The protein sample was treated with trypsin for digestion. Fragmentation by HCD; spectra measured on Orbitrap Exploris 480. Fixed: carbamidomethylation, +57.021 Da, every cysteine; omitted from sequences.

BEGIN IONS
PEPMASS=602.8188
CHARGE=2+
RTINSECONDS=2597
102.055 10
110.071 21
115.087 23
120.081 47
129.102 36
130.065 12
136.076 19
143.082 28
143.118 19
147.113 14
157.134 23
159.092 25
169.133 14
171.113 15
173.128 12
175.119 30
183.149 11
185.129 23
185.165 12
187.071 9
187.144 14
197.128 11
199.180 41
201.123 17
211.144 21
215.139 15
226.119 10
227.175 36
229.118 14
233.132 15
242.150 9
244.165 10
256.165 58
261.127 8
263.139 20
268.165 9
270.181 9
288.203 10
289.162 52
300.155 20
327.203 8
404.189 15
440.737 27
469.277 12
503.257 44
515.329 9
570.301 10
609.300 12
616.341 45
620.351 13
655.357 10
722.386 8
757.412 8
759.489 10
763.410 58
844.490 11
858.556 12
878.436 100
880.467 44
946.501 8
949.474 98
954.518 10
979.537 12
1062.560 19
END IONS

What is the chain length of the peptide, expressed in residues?
11 residues long.

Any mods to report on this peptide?
The answer is no.

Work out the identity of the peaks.
y1 +R 175.119 | y2 +N 289.162 | y3 +D 404.189 | y4 +V 503.257 | y5 +I 616.341 | y6 +F 763.410 | y7 +D 878.436 | y8 +A 949.474 | y9 +L 1062.560 | b2 +AA 143.082 | b3 +L 256.165 | b4 +A 327.203 | a2 115.087 | int AL-28 157.134 | int AL 185.129 | int AD 187.071 | int LAD 300.155 | Imm-F 120.081

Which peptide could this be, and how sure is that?
AALADFIVDNR 99%

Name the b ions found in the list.
b2, b3 and b4.